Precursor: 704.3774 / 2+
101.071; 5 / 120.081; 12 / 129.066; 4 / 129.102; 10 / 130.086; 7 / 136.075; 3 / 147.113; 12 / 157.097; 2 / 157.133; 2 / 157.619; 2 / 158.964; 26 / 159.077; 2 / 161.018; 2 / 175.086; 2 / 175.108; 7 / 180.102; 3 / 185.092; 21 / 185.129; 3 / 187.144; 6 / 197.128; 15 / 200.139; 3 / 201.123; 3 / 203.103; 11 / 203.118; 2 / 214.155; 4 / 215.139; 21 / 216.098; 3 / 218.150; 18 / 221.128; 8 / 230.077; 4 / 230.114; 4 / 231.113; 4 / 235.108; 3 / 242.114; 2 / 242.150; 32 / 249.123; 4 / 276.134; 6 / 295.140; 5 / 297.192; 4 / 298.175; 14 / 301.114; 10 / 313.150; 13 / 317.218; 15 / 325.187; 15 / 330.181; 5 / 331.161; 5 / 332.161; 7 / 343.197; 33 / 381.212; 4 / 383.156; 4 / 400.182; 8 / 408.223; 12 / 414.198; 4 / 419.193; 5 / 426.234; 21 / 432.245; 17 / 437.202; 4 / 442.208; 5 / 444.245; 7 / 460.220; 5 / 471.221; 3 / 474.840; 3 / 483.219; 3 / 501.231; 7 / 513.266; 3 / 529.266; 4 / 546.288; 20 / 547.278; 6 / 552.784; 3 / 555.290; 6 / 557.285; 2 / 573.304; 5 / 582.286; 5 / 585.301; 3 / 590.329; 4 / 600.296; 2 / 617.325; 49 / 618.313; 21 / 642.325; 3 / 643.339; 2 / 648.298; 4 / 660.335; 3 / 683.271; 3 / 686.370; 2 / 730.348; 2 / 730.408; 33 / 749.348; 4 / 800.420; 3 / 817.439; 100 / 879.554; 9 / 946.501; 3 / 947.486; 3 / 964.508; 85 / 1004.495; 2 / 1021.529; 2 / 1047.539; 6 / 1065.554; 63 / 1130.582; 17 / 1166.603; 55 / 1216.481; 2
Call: GAITTFSIANDVAK
Confidence in the match: 0.99
Modifications: none
Precursor mass error: -0.2 ppm
Share of listed intensity explained: 74%
Bonds covered: 12 of 13
Protein match: Potassium-transporting ATPase ATP-binding subunit (kdpB, A0A060HPD2)
Residues: 611-624
Protein's organism: Nitrososphaera viennensis
Measured neutral mass: 1406.740 Da
Marked peaks:
- a2, 101.071
- imm. F, 120.081
- b2, 129.066
- y1-H2O, 129.102
- y1-NH3, 130.086
- y1, 147.113
- AI-CO internal, 157.133
- TT-CO internal, 175.108
- TT-H2O internal, 185.092
- AI internal, 185.129
- IT-CO internal, 187.144
- IT-H2O internal, 197.128
- y2-H2O, 200.139
- y2-NH3, 201.123
- TT internal, 203.103
- a3, 214.155
- IT internal, 215.139
- y2, 218.150
- TF-CO internal, 221.128
- ND internal, 230.077
- TF-H2O internal, 231.113
- FS internal, 235.108
- b3, 242.150
- TF internal, 249.123
- AND internal, 301.114
- y3, 317.218
- b4-H2O, 325.187
- b4, 343.197
- ANDV internal, 400.182
- IAND internal, 414.198
- b5-H2O, 426.234
- y4, 432.245
- TTFS internal, 437.202
- b5, 444.245
- y5-NH3, 529.266
- y5, 546.288
- b6-H2O, 573.304
- y6-NH3, 600.296
- y6, 617.325
- b7-H2O, 660.335
- y7, 730.408
- y8-NH3, 800.420
- y8, 817.439
- y9-H2O, 946.501
- y9-NH3, 947.486
- y9, 964.508
- y10-H2O, 1047.539
- y10, 1065.554
- y11, 1166.603

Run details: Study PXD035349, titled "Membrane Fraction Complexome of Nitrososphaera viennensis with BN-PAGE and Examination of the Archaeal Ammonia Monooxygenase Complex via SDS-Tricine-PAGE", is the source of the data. Sample organism: Nitrososphaera viennensis EN76. The sample: strain: EN76; material: membrane fraction; medium: freshwater medium with ammonium chloride and pyruvate; setting: continuous bioreactor culture; extract: n-dodecyl-beta-D-maltoside solubilised membrane proteins, gel bands. Protein cleavage by trypsin. The mass spectrometer was Q Exactive HF. These are deconvoluted peaks, so an ion of higher charge, the precursor included, can appear at its 1+ m/z.